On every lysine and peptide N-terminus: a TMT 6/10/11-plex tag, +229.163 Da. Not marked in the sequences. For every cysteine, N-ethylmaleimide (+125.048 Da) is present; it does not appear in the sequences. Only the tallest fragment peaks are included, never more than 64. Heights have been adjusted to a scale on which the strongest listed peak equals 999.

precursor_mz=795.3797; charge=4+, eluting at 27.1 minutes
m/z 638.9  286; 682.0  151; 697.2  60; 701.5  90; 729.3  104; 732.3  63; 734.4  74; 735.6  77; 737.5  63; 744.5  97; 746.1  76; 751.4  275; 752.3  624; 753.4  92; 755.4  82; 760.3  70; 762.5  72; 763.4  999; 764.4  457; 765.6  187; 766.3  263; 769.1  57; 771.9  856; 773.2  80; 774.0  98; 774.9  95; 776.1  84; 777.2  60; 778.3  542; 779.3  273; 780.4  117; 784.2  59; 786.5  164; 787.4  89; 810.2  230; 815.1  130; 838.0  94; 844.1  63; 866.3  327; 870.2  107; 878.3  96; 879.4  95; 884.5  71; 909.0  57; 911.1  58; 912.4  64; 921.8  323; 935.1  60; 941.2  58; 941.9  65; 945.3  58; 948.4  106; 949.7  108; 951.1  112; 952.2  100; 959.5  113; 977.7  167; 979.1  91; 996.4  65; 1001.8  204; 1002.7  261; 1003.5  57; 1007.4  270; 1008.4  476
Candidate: QFMDDQAAEREHEREEFQQEIQR
Certainty: firm
Competing matches: -
Mods: only the fixed ones | Formula: C130[13C]4H205N40[15N]O47S | Theoretical neutral mass: 3177.4737 Da | Precursor error: +5.0 ppm | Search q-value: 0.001 | Species: Mus musculus | Precursor neutral mass: 3177.490 Da | Order not shown by the fragments: Q1-D4, Q6-E11, H12-E13, R14-E16, F17-E20, I21-R23
Fragment ions: {"771.9": "y18^3", "866.3": "b5", "921.8": "b20^3", "751.4": "b4", "682.0": "y10^2 or y15^3", "815.1": "y12^2", "948.4": "y7", "909.0": "b13^2"}

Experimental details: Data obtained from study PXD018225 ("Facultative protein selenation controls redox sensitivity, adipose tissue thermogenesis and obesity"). Species sampled: Mus musculus. Protein digestion was performed with trypsin. Measured on LTQ Orbitrap Velos (CID). Low-resolution MS/MS; allow 0.5 m/z on fragment masses.